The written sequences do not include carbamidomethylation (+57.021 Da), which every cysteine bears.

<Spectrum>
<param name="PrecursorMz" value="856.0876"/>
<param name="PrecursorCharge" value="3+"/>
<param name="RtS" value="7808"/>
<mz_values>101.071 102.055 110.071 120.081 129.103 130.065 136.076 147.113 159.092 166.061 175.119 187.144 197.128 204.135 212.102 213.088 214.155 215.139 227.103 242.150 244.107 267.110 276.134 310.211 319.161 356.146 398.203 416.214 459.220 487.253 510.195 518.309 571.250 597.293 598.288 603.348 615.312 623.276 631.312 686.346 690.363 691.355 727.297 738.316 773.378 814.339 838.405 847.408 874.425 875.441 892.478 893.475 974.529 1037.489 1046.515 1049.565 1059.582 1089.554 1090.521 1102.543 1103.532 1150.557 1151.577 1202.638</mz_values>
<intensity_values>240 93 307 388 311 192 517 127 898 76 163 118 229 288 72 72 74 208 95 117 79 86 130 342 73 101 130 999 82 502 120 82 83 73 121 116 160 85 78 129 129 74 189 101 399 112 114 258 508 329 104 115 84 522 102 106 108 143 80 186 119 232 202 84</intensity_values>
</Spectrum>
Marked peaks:
y1 +K	147.113
y2 +G	204.135
y3 +D	319.161
y4 +P	416.214
y5 +A	487.253
y6 +Q	615.312
y7 +A	686.346
y8 +S	773.378
y9 +T	874.425
y10 +Y	1037.489
b2 +IT	215.139
b5 +LFQ	603.348
b10	1102.543
y1-H2O	129.103
y4-H2O	398.203
y6-H2O	597.293
y6-NH3	598.288
b2-H2O	197.128
b3-H2O	310.211
a2	187.144
internal-PD	213.088
internal-QL-CO	214.155
internal-PE	227.103
internal-QL	242.150
internal-GW	244.107
internal-FQ	276.134
internal-PEE	356.146
imm(Q)	101.071
imm(E)	102.055
imm(F)	120.081
imm(Y)	136.076
imm(W)	159.092
Ranked matches:
#1 ITLFQSPEEGWQLYTSAQAPDGK	confident
Intensity explained: 66%
Backbone bonds with an ion: 13 of 22
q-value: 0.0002
Protein: Olfactomedin 2 (Olfm2, A0A1L1SV46)
Protein positions: 45-67

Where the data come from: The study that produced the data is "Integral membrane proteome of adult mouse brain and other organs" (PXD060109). The sample derives from Mus musculus. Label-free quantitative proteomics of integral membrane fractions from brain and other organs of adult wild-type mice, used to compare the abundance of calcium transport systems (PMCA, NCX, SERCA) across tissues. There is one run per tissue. Conditions of this sample: genotype: wild type; material: forebrain; extract: integral membrane fraction (carbonate-extracted); time: adult. Cleavage enzyme: trypsin.